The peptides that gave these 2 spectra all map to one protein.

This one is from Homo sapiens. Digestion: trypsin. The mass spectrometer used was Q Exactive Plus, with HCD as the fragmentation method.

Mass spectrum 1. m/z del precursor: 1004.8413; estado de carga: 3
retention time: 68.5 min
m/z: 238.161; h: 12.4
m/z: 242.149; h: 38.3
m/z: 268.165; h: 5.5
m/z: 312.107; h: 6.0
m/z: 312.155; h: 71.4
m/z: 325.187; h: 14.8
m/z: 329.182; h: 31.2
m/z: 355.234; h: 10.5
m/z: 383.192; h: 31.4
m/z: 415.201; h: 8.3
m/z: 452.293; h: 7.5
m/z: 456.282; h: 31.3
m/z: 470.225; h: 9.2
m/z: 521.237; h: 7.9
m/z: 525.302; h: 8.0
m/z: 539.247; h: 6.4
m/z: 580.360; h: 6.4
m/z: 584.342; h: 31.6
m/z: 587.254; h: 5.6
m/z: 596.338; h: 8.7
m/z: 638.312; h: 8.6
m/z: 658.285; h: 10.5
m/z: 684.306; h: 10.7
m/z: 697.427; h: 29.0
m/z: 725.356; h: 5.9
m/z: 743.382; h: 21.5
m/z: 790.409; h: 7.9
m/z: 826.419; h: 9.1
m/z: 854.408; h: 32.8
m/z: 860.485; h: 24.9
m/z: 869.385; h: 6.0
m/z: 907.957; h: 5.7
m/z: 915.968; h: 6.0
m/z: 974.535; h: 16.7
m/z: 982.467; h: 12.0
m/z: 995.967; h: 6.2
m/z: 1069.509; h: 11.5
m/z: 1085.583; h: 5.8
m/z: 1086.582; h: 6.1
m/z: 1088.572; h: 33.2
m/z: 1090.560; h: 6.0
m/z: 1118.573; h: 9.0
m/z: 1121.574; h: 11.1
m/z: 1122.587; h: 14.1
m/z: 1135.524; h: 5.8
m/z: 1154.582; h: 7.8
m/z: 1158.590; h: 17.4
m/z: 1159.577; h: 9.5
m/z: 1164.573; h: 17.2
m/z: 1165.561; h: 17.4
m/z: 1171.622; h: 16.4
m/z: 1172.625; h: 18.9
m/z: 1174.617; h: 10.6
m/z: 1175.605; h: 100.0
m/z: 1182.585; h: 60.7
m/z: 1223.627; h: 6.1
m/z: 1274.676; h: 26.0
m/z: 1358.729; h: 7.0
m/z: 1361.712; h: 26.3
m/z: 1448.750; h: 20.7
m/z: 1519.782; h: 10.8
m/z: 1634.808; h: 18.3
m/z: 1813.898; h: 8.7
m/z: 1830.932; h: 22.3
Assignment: TVQPVAM(ox)GPDGLPVDASSVSNNYIQTLGR(+10) (very high, 99%)
Assignments:
m/z: 238.161; h: 12.4; annotation: unknown
m/z: 242.149; h: 38.3; annotation: y2
m/z: 268.165; h: 5.5; annotation: internal PVA
m/z: 312.107; h: 6.0; annotation: unknown
m/z: 312.155; h: 71.4; annotation: b3-NH3
m/z: 325.187; h: 14.8; annotation: internal VQP
m/z: 329.182; h: 31.2; annotation: b3
m/z: 355.234; h: 10.5; annotation: y3
m/z: 383.192; h: 31.4; annotation: internal PDGL
m/z: 415.201; h: 8.3; annotation: internal PVAM(ox)
m/z: 452.293; h: 7.5; annotation: unknown
m/z: 456.282; h: 31.3; annotation: y4
m/z: 470.225; h: 9.2; annotation: internal PVDAS
m/z: 521.237; h: 7.9; annotation: unknown
m/z: 525.302; h: 8.0; annotation: b5
m/z: 539.247; h: 6.4; annotation: unknown
m/z: 580.360; h: 6.4; annotation: unknown
m/z: 584.342; h: 31.6; annotation: y5
m/z: 587.254; h: 5.6; annotation: unknown
m/z: 596.338; h: 8.7; annotation: b6
m/z: 638.312; h: 8.6; annotation: unknown
m/z: 658.285; h: 10.5; annotation: unknown
m/z: 684.306; h: 10.7; annotation: unknown
m/z: 697.427; h: 29.0; annotation: y6
m/z: 725.356; h: 5.9; annotation: b7-H2O
m/z: 743.382; h: 21.5; annotation: b7
m/z: 790.409; h: 7.9; annotation: unknown
m/z: 826.419; h: 9.1; annotation: unknown
m/z: 854.408; h: 32.8; annotation: unknown
m/z: 860.485; h: 24.9; annotation: y7
m/z: 869.385; h: 6.0; annotation: unknown
m/z: 907.957; h: 5.7; annotation: unknown
m/z: 915.968; h: 6.0; annotation: y17²⁺
m/z: 974.535; h: 16.7; annotation: y8
m/z: 982.467; h: 12.0; annotation: unknown
m/z: 995.967; h: 6.2; annotation: unknown
m/z: 1069.509; h: 11.5; annotation: b11
m/z: 1085.583; h: 5.8; annotation: unknown
m/z: 1086.582; h: 6.1; annotation: unknown
m/z: 1088.572; h: 33.2; annotation: y9
m/z: 1090.560; h: 6.0; annotation: unknown
m/z: 1118.573; h: 9.0; annotation: unknown
m/z: 1121.574; h: 11.1; annotation: unknown
m/z: 1122.587; h: 14.1; annotation: unknown
m/z: 1135.524; h: 5.8; annotation: unknown
m/z: 1154.582; h: 7.8; annotation: unknown
m/z: 1158.590; h: 17.4; annotation: y10-NH3
m/z: 1159.577; h: 9.5; annotation: unknown
m/z: 1164.573; h: 17.2; annotation: b12-H2O
m/z: 1165.561; h: 17.4; annotation: b12-NH3
m/z: 1171.622; h: 16.4; annotation: unknown
m/z: 1172.625; h: 18.9; annotation: unknown
m/z: 1174.617; h: 10.6; annotation: unknown
m/z: 1175.605; h: 100.0; annotation: y10
m/z: 1182.585; h: 60.7; annotation: b12
m/z: 1223.627; h: 6.1; annotation: unknown
m/z: 1274.676; h: 26.0; annotation: y11
m/z: 1358.729; h: 7.0; annotation: unknown
m/z: 1361.712; h: 26.3; annotation: y12
m/z: 1448.750; h: 20.7; annotation: y13
m/z: 1519.782; h: 10.8; annotation: y14
m/z: 1634.808; h: 18.3; annotation: y15
m/z: 1813.898; h: 8.7; annotation: y17-NH3
m/z: 1830.932; h: 22.3; annotation: y17

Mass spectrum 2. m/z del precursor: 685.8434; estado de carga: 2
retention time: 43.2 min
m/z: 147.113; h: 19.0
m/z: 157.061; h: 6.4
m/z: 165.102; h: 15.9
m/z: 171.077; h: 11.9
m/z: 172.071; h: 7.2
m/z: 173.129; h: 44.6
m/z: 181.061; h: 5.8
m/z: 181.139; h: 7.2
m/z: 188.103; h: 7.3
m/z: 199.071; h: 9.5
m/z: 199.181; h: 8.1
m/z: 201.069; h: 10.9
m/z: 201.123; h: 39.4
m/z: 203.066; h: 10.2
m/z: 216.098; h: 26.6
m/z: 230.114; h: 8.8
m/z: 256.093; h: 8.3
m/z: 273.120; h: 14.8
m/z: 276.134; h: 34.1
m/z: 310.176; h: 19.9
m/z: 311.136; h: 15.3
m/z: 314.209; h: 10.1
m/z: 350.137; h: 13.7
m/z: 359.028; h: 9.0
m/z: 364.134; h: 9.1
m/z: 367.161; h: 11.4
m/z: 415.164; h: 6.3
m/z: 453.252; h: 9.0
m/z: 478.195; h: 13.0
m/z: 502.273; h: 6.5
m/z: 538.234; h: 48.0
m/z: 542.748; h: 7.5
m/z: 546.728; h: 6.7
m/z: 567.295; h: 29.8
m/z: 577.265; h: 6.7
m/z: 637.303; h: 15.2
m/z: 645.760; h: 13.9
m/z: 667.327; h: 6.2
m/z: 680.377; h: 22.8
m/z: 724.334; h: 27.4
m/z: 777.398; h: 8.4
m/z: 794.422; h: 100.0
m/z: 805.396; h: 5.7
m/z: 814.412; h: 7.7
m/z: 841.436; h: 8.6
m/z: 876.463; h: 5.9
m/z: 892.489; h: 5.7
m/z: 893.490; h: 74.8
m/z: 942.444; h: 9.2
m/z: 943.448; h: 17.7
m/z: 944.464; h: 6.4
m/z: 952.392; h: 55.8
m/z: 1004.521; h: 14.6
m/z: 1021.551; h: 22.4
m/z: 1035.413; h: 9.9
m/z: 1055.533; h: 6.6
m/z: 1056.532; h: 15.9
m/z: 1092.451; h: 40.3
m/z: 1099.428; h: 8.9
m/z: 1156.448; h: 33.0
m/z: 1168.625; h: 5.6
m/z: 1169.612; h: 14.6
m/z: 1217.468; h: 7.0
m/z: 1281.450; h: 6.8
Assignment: SDFQVNLNNASR(+6) (very high, 99%)
Assignments:
m/z: 147.113; h: 19.0; annotation: unknown
m/z: 157.061; h: 6.4; annotation: unknown
m/z: 165.102; h: 15.9; annotation: unknown
m/z: 171.077; h: 11.9; annotation: unknown
m/z: 172.071; h: 7.2; annotation: unknown
m/z: 173.129; h: 44.6; annotation: unknown
m/z: 181.061; h: 5.8; annotation: unknown
m/z: 181.139; h: 7.2; annotation: y1
m/z: 188.103; h: 7.3; annotation: unknown
m/z: 199.071; h: 9.5; annotation: unknown
m/z: 199.181; h: 8.1; annotation: unknown
m/z: 201.069; h: 10.9; annotation: unknown
m/z: 201.123; h: 39.4; annotation: unknown
m/z: 203.066; h: 10.2; annotation: b2
m/z: 216.098; h: 26.6; annotation: unknown
m/z: 230.114; h: 8.8; annotation: unknown
m/z: 256.093; h: 8.3; annotation: unknown
m/z: 273.120; h: 14.8; annotation: internal NAS
m/z: 276.134; h: 34.1; annotation: unknown
m/z: 310.176; h: 19.9; annotation: unknown
m/z: 311.136; h: 15.3; annotation: unknown
m/z: 314.209; h: 10.1; annotation: unknown
m/z: 350.137; h: 13.7; annotation: b3
m/z: 359.028; h: 9.0; annotation: unknown
m/z: 364.134; h: 9.1; annotation: unknown
m/z: 367.161; h: 11.4; annotation: unknown
m/z: 415.164; h: 6.3; annotation: unknown
m/z: 453.252; h: 9.0; annotation: y4
m/z: 478.195; h: 13.0; annotation: b4
m/z: 502.273; h: 6.5; annotation: y9-H2O²⁺
m/z: 538.234; h: 48.0; annotation: unknown
m/z: 542.748; h: 7.5; annotation: unknown
m/z: 546.728; h: 6.7; annotation: unknown
m/z: 567.295; h: 29.8; annotation: y5
m/z: 577.265; h: 6.7; annotation: b5
m/z: 637.303; h: 15.2; annotation: unknown
m/z: 645.760; h: 13.9; annotation: unknown
m/z: 667.327; h: 6.2; annotation: unknown
m/z: 680.377; h: 22.8; annotation: y6
m/z: 724.334; h: 27.4; annotation: unknown
m/z: 777.398; h: 8.4; annotation: y7-NH3
m/z: 794.422; h: 100.0; annotation: y7
m/z: 805.396; h: 5.7; annotation: unknown
m/z: 814.412; h: 7.7; annotation: unknown
m/z: 841.436; h: 8.6; annotation: unknown
m/z: 876.463; h: 5.9; annotation: y8-NH3
m/z: 892.489; h: 5.7; annotation: unknown
m/z: 893.490; h: 74.8; annotation: y8
m/z: 942.444; h: 9.2; annotation: unknown
m/z: 943.448; h: 17.7; annotation: unknown
m/z: 944.464; h: 6.4; annotation: unknown
m/z: 952.392; h: 55.8; annotation: unknown
m/z: 1004.521; h: 14.6; annotation: y9-NH3
m/z: 1021.551; h: 22.4; annotation: y9
m/z: 1035.413; h: 9.9; annotation: unknown
m/z: 1055.533; h: 6.6; annotation: unknown
m/z: 1056.532; h: 15.9; annotation: unknown
m/z: 1092.451; h: 40.3; annotation: unknown
m/z: 1099.428; h: 8.9; annotation: unknown
m/z: 1156.448; h: 33.0; annotation: unknown
m/z: 1168.625; h: 5.6; annotation: y10
m/z: 1169.612; h: 14.6; annotation: unknown
m/z: 1217.468; h: 7.0; annotation: unknown
m/z: 1281.450; h: 6.8; annotation: unknown

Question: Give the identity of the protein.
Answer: Catenin delta-1 (CTNND1, O60716).

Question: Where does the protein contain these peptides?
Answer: TVQPVAMGPDGLPVDASSVSNNYIQTLGR (152-180), SDFQVNLNNASR (847-858).

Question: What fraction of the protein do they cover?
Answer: Of 968 residues, they cover 41 (4%).